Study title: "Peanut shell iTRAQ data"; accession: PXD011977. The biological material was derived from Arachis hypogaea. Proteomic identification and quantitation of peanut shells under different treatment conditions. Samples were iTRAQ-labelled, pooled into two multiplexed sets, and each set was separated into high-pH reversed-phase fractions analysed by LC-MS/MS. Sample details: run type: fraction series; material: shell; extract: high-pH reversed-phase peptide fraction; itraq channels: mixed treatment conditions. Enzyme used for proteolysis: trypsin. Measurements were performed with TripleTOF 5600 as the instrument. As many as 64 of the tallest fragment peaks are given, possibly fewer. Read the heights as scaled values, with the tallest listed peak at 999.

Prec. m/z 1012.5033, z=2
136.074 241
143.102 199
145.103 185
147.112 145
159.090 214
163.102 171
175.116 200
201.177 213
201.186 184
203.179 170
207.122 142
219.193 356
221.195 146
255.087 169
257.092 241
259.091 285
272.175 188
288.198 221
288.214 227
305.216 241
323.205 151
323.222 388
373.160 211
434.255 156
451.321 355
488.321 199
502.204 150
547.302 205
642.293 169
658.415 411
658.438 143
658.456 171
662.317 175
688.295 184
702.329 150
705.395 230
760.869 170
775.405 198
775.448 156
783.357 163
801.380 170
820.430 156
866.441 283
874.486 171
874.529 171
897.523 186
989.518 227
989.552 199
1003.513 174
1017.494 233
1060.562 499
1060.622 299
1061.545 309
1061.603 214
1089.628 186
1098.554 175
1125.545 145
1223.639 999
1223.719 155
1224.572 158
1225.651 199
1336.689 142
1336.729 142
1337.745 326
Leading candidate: ISDGEWLYADTDGILISR
Posterior probability: 99%
Molecular formula: C90H138N22O31
Monoisotopic mass: 2022.9898 Da
Precursor mass error: +1.1 ppm
Explained intensity: 29%
Source protein: 4-hydroxy-4-methyl-2-oxoglutarate aldolase (Ahy_B04g073672, A0A444ZR08)
Location: 144-161
Residues the ladder does not order: I1-E5, T11-D12, G13-I14, L15-S17
Fragment matches: {"1223.639": "y11", "1060.562": "y10", "658.415": "y6", "136.074": "imm. Y", "989.518": "y9", "159.090": "imm. W", "175.116": "y1", "488.321": "y4", "688.295": "b6", "1003.513": "prec-H2O++", "874.486": "y8", "801.380": "b7", "783.357": "b7-H2O", "502.204": "b5", "1336.729": "y12"}